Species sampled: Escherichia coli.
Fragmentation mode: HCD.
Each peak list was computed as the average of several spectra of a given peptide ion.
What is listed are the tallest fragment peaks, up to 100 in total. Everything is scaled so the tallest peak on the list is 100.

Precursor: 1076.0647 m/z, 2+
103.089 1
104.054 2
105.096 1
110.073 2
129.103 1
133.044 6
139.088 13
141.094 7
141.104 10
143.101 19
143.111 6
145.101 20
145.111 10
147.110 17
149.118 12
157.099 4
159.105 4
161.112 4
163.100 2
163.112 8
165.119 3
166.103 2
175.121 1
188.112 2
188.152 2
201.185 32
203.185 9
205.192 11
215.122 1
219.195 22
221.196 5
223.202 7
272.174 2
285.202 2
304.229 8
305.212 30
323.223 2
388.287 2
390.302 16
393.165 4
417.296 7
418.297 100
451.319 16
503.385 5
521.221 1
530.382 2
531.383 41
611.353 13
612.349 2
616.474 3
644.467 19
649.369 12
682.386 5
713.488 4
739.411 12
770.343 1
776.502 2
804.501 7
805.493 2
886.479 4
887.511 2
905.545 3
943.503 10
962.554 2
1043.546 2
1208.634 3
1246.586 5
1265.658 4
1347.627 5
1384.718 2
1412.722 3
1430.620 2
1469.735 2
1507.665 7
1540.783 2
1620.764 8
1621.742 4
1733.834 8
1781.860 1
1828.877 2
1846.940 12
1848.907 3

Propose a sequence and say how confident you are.
[+304.2054]-IILC[+57.0215]TGDMGFGAC[+57.0215]K[+304.2054] (firm, 99%)

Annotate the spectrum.
| m/z | ion |
|---|---|
| 418.297 | b1 |
| 531.383 | b2 |
| 305.212 | tag ion |
| 644.467 | b3 |
| 451.319 | y1 |
| 390.302 | a1 |
| 611.353 | y2 |
| 739.411 | y4 |
| 943.503 | y6 |
| 1733.834 | y13 |
| 1620.764 | y12 |
| 804.501 | b4 |
| 1507.665 | y11 |
| 133.044 | Imm-C(cam) |
| 1347.627 | y10 |
| 682.386 | y3 |
| 1246.586 | y9 |
| 503.385 | a2 |
| 1621.742 | y12 M+1 |
| 886.479 | y5 |
| 393.165 | int. MGFG |
| 1265.658 | b9 |
| 1208.634 | b8 |
| 1412.722 | b10 |
| 616.474 | a3 |
| 905.545 | b5 |
| 776.502 | a4 |
| 1469.735 | b11 |
| 1540.783 | b12 |
| 104.054 | Imm-M |
| 962.554 | b6 |
| 612.349 | y2 M+1 |
| 1384.718 | a10 |
| 805.493 | b4 M+1 |

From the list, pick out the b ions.
b1, b2, b3, b4, b5, b6, b8, b9, b10, b11 and b12.

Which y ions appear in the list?
y1, y2, y3, y4, y5, y6, y9, y10, y11, y12 and y13.

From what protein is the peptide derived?
Serine--tRNA ligase (serS, P0A8L1), residues 326 to 339.